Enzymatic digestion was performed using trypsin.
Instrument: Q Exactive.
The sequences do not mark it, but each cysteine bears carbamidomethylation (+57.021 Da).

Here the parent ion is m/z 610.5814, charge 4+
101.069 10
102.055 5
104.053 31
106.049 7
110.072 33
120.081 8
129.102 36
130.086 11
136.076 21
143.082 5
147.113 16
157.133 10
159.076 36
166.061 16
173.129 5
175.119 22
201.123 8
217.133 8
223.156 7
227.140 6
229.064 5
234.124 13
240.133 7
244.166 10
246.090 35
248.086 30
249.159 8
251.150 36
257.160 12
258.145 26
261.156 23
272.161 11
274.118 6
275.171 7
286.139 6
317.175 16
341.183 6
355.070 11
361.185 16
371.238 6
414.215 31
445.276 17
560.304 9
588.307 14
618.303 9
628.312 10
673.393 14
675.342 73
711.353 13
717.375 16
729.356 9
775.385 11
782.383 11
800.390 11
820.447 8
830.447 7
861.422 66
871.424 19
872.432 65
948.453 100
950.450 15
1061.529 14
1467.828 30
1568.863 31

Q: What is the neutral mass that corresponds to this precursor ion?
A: 2438.296 Da, which is the difference m/z − 1.00728 multiplied by 4.

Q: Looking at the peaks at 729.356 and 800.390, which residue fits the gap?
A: Between the peaks lies a gap of 71.034, matching alanine (A), for which the residue mass is 71.037.

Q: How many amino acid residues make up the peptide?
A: Residues: 22.

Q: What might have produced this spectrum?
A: IHYLDSAATSQRPQVVLDGLQK (very high, 99%)

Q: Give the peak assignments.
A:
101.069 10 imm(Q)
102.055 5 n/a
104.053 31 n/a
106.049 7 n/a
110.072 33 imm(H)
120.081 8 n/a
129.102 36 y1-H2O
130.086 11 y1-NH3
136.076 21 imm(Y)
143.082 5 n/a
147.113 16 y1
157.133 10 n/a
159.076 36 n/a
166.061 16 n/a
173.129 5 n/a
175.119 22 n/a
201.123 8 n/a
217.133 8 n/a
223.156 7 a2
227.140 6 n/a
229.064 5 n/a
234.124 13 n/a
240.133 7 n/a
244.166 10 n/a
246.090 35 n/a
248.086 30 n/a
249.159 8 n/a
251.150 36 b2
257.160 12 y2-H2O
258.145 26 y2-NH3
261.156 23 n/a
272.161 11 n/a
274.118 6 n/a
275.171 7 y2
286.139 6 int(LDG)
317.175 16 n/a
341.183 6 n/a
355.070 11 n/a
361.185 16 n/a
371.238 6 n/a
414.215 31 b3
445.276 17 y4
560.304 9 y5
588.307 14 n/a
618.303 9 n/a
628.312 10 n/a
673.393 14 y6
675.342 73 n/a
711.353 13 b6-H2O
717.375 16 n/a
729.356 9 b6
775.385 11 n/a
782.383 11 b7-H2O
800.390 11 b7
820.447 8 n/a
830.447 7 n/a
861.422 66 n/a
871.424 19 b8
872.432 65 n/a
948.453 100 n/a
950.450 15 n/a
1061.529 14 n/a
1467.828 30 y13
1568.863 31 y14
Probable second peptide in the scan: SALSWSNIGER/2 at m/z 610.31, with 159.076 b2, 175.119 y1, 272.161 b3, 361.185 y3, 588.307 y5, 675.342 y6, 861.422 y7, 948.453 y8